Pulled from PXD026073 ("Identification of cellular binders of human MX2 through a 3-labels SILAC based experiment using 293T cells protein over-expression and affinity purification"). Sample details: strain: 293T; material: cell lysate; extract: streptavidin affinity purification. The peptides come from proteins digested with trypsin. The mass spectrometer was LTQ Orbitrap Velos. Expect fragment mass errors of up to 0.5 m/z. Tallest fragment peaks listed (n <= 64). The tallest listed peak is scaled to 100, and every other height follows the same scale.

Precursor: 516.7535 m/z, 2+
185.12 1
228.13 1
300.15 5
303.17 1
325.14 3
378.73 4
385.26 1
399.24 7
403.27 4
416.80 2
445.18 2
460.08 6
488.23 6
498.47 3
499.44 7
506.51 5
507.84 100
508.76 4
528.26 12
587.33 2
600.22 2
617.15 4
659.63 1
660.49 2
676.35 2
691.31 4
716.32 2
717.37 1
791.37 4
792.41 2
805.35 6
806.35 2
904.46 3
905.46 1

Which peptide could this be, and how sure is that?
#1 QVNYEVDR(+10.01), probability 0.99

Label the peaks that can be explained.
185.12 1 y1
228.13 1 b2
300.15 5 y2
303.17 1 unassigned
325.14 3 b3-NH3
378.73 4 unassigned
385.26 1 unassigned
399.24 7 y3
403.27 4 y6(2+)
416.80 2 unassigned
445.18 2 unassigned
460.08 6 unassigned
488.23 6 b4-NH3
498.47 3 unassigned
499.44 7 unassigned
506.51 5 unassigned
507.84 100 precursor-H2O(2+)
508.76 4 unassigned
528.26 12 y4
587.33 2 unassigned
600.22 2 unassigned
617.15 4 b5-NH3
659.63 1 unassigned
660.49 2 unassigned
676.35 2 unassigned
691.31 4 y5
716.32 2 b6-NH3
717.37 1 b6-NH3 13C
791.37 4 unassigned
792.41 2 unassigned
805.35 6 y6
806.35 2 y6 13C
904.46 3 y7
905.46 1 y7 13C